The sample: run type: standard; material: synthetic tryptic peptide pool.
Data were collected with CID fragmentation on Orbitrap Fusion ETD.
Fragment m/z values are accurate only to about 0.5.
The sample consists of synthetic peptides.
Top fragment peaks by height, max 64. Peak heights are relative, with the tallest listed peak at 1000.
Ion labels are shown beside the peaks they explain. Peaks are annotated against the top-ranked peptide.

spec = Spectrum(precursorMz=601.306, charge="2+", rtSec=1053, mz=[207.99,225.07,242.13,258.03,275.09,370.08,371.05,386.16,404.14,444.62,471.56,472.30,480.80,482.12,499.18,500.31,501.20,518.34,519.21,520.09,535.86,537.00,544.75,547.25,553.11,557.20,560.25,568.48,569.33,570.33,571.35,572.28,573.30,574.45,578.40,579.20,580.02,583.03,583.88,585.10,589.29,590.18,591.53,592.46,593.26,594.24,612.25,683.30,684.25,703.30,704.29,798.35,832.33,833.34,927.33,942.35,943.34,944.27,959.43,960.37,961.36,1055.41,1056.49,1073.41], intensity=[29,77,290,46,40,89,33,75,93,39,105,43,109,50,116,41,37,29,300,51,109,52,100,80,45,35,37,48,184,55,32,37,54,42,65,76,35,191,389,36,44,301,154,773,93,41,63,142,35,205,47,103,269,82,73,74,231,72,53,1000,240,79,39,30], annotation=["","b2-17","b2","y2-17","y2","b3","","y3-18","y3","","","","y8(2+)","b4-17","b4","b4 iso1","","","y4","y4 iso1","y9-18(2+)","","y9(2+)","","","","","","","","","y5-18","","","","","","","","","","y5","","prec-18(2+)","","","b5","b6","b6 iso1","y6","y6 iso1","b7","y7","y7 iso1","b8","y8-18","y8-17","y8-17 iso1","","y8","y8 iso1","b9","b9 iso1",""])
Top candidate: LQQELAN[+0.9840]EQK
P(correct): 99%
Monoisotopic mass: 1200.5986 Da; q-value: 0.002; Neutral mass: 1200.597 Da; Stretches of unproven order: none